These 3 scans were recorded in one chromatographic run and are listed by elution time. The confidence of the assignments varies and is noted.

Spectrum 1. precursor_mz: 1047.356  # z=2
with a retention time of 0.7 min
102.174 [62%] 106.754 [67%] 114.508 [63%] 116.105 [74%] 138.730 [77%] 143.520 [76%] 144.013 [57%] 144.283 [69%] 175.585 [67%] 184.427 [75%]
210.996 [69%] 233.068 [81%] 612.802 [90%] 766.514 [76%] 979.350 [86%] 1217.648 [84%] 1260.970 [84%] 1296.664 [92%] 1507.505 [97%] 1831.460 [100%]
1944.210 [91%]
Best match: not identified

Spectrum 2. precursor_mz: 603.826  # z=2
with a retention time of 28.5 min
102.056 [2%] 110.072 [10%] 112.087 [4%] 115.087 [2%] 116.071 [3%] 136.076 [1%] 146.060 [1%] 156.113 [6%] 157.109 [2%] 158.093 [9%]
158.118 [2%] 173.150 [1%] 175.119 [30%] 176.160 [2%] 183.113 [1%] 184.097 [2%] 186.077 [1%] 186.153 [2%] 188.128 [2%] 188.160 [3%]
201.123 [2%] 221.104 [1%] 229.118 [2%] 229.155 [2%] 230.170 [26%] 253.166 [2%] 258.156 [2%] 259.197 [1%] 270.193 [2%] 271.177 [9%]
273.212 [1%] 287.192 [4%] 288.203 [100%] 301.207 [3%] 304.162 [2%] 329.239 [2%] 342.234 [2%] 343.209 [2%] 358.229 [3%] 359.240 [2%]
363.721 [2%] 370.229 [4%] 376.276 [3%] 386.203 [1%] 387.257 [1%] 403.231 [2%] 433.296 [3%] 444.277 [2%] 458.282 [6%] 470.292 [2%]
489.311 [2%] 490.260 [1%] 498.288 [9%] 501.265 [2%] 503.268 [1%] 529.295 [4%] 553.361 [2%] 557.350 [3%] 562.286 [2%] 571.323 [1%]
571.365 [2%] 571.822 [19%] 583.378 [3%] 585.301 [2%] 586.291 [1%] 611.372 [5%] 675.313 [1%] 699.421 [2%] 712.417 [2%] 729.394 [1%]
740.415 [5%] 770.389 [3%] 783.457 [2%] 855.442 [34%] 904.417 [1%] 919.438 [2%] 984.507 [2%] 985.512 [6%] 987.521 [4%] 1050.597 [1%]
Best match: (tmt)-GM(ox)QLEDLR, probability 40%
Peak identities: y1 175.12; y2 288.20; y3 403.23; b1 287.19; b3 562.29; b6 919.44; y1-H2O 157.11; y1-NH3 158.09; y2-H2O 270.19; y2-NH3 271.18; y3-NH3 386.20; b2-CH4SO 370.23; b3-CH4SO 498.29; b4-CH4SO 611.37; b5-CH4SO 740.42; b6-CH4SO 855.44; a1 259.20; p-CH4SO²⁺ 571.82; immonium E 102.06; immonium R-NH3 112.09; tag ion 230.17

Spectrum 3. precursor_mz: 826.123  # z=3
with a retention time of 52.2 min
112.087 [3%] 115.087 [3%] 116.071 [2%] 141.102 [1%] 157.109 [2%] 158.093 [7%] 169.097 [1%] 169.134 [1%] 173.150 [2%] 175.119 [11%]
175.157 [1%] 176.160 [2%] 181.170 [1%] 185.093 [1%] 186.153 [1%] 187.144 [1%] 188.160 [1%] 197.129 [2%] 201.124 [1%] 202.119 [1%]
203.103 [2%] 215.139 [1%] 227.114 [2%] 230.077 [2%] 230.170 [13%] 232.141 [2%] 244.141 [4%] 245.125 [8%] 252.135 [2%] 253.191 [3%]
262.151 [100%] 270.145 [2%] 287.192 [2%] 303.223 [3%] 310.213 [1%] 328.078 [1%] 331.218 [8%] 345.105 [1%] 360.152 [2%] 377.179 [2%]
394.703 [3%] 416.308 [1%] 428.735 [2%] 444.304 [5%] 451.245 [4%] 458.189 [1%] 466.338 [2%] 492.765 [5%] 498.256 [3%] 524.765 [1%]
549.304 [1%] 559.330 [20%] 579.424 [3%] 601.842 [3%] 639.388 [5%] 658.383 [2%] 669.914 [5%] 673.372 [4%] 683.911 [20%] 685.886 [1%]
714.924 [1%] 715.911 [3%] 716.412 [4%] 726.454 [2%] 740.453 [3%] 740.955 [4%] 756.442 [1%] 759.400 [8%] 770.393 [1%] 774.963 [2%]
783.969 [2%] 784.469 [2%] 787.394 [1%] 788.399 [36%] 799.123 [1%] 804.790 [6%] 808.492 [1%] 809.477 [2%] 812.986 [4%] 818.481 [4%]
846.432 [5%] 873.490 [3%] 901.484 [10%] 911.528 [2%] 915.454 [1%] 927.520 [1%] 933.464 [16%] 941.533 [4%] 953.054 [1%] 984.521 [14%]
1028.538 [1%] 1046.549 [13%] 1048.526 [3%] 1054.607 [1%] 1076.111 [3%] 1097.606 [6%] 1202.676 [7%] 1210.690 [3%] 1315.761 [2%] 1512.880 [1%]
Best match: no peptide assigned

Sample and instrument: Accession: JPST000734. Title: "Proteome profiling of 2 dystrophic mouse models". Species of origin: Mus musculus. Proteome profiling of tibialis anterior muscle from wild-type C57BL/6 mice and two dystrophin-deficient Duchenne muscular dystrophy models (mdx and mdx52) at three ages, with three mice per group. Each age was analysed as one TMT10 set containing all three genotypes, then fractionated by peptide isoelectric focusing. Recorded for this sample: strain: C57BL/6 background; material: tibialis anterior muscle; health: mixed: healthy and Duchenne muscular dystrophy models; time: 80 weeks of age; multiplexed genotypes: wild type, mdx, mdx52 (3 mice each); fraction: IEF fraction 38. Proteolytic enzyme: trypsin. The instrument in this experiment was Q Exactive; ions were fragmented by HCD.